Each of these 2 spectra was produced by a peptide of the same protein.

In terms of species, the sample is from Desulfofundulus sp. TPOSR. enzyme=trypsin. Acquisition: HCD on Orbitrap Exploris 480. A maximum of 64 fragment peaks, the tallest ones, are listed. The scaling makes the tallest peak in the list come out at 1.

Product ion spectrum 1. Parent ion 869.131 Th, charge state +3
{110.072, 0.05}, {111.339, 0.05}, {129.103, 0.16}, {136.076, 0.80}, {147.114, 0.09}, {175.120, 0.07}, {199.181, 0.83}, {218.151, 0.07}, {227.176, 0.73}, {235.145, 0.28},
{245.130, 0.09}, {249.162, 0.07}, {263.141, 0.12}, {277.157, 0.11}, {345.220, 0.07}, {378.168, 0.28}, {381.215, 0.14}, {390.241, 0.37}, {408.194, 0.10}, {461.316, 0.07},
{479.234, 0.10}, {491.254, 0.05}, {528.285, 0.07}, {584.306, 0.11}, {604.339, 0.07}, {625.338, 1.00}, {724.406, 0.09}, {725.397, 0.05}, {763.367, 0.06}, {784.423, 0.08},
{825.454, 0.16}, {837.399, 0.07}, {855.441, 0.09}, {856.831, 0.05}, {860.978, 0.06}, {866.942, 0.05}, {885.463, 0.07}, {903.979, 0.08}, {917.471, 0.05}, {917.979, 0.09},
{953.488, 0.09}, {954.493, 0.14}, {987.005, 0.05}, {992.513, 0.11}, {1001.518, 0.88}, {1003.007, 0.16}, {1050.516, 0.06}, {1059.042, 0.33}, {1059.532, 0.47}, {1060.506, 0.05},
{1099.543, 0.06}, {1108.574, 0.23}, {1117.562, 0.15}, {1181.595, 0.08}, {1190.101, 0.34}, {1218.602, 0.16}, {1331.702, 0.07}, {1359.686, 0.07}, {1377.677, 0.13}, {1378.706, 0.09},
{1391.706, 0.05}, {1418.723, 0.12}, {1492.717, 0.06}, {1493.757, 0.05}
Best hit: LLYVDPATGEKSLTYETVPFYAK [highly likely]
What each peak is: 147.114 -> y(1) | 218.151 -> y(2) | 381.215 -> y(3) | 528.285 -> y(4) | 625.338 -> y(5) | 724.406 -> y(6) | 825.454 -> y(7) | 954.493 -> y(8) | 1117.562 -> y(9) | 1218.602 -> y(10) | 1331.702 -> y(11) | 1418.723 -> y(12) | 866.942 -> y(15)^2 | 917.471 -> y(16)^2 | 1001.518 -> y(18)^2 | 1059.042 -> y(19)^2 | 1108.574 -> y(20)^2 | 1190.101 -> y(21)^2 | 227.176 -> b(2) | 390.241 -> b(3) | 604.339 -> b(5) | 1059.532 -> b(10) | 129.103 -> y(1)-H2O | 1099.543 -> y(9)-H2O | 992.513 -> y(18)-H2O^2 | 1050.516 -> y(19)-NH3^2 | 1181.595 -> y(21)-NH3^2 | 199.181 -> a(2) | 235.145 -> YV-CO internal | 245.130 -> PF internal | 249.162 -> LY-CO internal | 263.141 -> YV internal | 277.157 -> LY internal | 378.168 -> YVD internal | 408.194 -> PFY internal | 479.234 -> PFYA internal | 491.254 -> LYVD internal | 584.306 -> PATGEK internal | 136.076 -> imm(Y) | 917.979 -> y(16)^2 iso1

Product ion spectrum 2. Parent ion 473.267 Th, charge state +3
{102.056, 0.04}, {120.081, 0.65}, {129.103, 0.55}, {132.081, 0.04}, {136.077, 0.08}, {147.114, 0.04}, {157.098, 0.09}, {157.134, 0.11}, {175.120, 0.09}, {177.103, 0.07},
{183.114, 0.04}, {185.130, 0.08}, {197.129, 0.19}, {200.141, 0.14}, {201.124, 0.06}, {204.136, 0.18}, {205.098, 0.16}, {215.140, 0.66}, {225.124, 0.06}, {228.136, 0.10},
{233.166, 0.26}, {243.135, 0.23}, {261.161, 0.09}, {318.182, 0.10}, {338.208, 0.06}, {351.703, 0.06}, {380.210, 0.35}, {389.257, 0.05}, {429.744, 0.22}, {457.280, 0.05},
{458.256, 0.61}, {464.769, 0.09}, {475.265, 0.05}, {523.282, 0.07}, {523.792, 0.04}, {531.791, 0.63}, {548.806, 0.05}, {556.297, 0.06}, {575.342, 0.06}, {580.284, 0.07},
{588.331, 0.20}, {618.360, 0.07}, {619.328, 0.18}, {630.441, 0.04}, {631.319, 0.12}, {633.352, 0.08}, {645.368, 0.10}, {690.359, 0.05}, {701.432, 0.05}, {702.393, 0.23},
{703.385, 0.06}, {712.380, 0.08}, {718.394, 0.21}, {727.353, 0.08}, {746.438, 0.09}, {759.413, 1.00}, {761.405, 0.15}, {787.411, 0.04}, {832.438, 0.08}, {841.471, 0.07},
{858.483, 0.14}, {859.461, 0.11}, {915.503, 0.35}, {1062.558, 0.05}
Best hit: EIIFGVGGGIRDGK [almost certain]
What each peak is: 147.114 -> y(1) | 204.136 -> y(2) | 475.265 -> y(4) | 645.368 -> y(6) | 702.393 -> y(7) | 351.703 -> y(7)^2 | 759.413 -> y(8) | 380.210 -> y(8)^2 | 858.483 -> y(9) | 429.744 -> y(9)^2 | 915.503 -> y(10) | 458.256 -> y(10)^2 | 531.791 -> y(11)^2 | 588.331 -> y(12)^2 | 243.135 -> b(2) | 129.103 -> y(1)-H2O | 523.282 -> y(11)-NH3^2 | 225.124 -> b(2)-H2O | 338.208 -> b(3)-H2O | 102.056 -> a(1) | 215.140 -> a(2) | 157.098 -> GV internal | 177.103 -> FG-CO internal | 205.098 -> FG internal | 228.136 -> GGI internal | 233.166 -> IF-CO internal | 261.161 -> IF internal | 318.182 -> IFG internal | 120.081 -> imm(F)

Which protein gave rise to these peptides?
NADH-quinone oxidoreductase subunit F (SAMN02745219_03254, A0A1M6LVU7, Desulfofundulus thermosubterraneus).

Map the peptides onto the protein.
LLYVDPATGEKSLTYETVPFYAK (145-167), EIIFGVGGGIRDGK (429-442).

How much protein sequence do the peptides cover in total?
6% of the protein: 37 of 650 residues.